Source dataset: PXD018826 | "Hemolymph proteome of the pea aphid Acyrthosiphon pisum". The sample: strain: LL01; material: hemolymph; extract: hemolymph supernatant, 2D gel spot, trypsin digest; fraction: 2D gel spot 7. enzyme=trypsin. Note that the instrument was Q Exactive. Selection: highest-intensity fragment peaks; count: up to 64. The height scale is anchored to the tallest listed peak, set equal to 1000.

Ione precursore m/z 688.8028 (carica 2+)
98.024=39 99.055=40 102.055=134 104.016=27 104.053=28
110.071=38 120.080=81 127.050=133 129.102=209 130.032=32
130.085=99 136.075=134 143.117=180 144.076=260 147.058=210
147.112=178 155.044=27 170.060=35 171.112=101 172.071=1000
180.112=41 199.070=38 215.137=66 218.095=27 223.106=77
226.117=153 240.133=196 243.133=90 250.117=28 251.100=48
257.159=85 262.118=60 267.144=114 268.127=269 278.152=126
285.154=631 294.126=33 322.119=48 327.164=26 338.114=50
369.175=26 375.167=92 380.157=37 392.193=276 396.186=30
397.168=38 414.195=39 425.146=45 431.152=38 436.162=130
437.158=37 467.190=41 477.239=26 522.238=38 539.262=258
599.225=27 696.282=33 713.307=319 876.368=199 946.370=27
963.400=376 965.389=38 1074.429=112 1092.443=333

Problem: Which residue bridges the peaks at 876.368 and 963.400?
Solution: The gap amounts to 87.032; the matching residue is serine (S) at residue mass 87.032.

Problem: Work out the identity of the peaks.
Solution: b2 172.071; b3 285.154; y7 963.400; y8 1092.443; y5 713.307; y3 392.193; b3-17 268.127; a2 144.076; y4 539.262; y1-18 129.102; y6 876.368; internal GL-28 143.117; y1 147.112; immonium E 102.055; immonium Y 136.075; internal C[Propionamide]FN 436.162; y2 278.152; b3-18 267.144; y8-18 1074.429; internal GL 171.112; y1-17 130.085; y3-17 375.167; internal LE 243.133; a3 257.159; immonium F 120.080; internal SY-28 223.106; internal LE-28 215.137; internal FN 262.118; internal YC[Propionamide] 338.114; internal C[Propionamide]F 322.119; internal SY 251.100; internal SYC[Propionamide] 425.146; b4 414.195; y4-17 522.238; b4-17 397.168; internal C[Propionamide]F-28 294.126; y5-17 696.282; b4-18 396.186; immonium M 104.053; y7-17 946.370; internal YC[Propionamide]FN 599.225; b2-17 155.044

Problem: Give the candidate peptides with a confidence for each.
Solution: NGLESYC[Propionamide]FNMK, very strong

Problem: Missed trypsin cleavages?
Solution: The peptide contains none.

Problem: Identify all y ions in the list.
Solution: y1, y2, y3, y4, y5, y6, y7 and y8.